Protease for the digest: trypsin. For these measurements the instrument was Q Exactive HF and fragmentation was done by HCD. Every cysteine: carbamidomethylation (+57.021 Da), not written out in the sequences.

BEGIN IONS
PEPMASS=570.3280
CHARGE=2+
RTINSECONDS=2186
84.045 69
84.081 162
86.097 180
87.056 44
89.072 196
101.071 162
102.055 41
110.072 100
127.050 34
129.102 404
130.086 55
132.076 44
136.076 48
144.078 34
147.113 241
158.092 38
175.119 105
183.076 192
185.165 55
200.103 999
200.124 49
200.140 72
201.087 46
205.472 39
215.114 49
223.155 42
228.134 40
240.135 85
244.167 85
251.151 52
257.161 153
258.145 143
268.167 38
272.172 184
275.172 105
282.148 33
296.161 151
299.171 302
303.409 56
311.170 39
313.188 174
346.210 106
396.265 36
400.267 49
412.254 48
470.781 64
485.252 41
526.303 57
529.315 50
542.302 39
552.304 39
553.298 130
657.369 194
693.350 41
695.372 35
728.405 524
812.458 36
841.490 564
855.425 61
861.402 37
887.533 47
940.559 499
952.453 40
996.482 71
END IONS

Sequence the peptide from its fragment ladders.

A precursor at m/z 570.3280 with charge 2+ means a neutral mass of 1138.641 Da.

y series, reading in from the C-terminus, initial value water plus a proton (19.018):
y1 147.113: +128.095 = K
y2 244.167: +97.054 = P
y3 400.267: +156.100 = R
y4 529.315: +129.048 = E
y5 657.369: +128.054 = Q
y6 728.405: +71.036 = A
y7 841.490: +113.085 = L/I
y8 940.559: +99.069 = V
Remaining mass between the last y ion and MH+: 199.09 = a gap, perhaps A + Q

Series: b; read from: N-terminus; start: a proton (1.007):
b2 200.103: +199.096 = a gap, perhaps A + Q
b3 299.171: +99.068 = V
b4 412.254: +113.083 = L/I

The steps fix {199.096}VLAQERPK, where a mass stands for residues that they leave open. L is written for L/I.

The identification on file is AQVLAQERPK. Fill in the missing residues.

The gap of 199.096 is AQ, calculated 199.096.
Peptide mass: 1138.646 Da (calculated).

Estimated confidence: 0.99
Annotation: [(84.045, "imm(E-H2O)"), (84.081, "imm(K-NH3)"), (86.097, "imm(L/I)"), (101.071, "imm(Q)"), (102.055, "imm(E)"), (129.102, "y1-H2O+"), (130.086, "y1-NH3+"), (147.113, "y1+"), (183.076, "b2-NH3+"), (200.103, "b2+"), (200.140, "internal QV-CO"), (228.134, "internal QV"), (244.167, "y2+"), (282.148, "b3-NH3+"), (299.171, "b3+"), (313.188, "internal LAQ"), (400.267, "y3+"), (412.254, "b4+"), (470.781, "y8++"), (526.303, "y9-NH3++"), (529.315, "y4+"), (657.369, "y5+"), (728.405, "y6+"), (841.490, "y7+"), (940.559, "y8+")]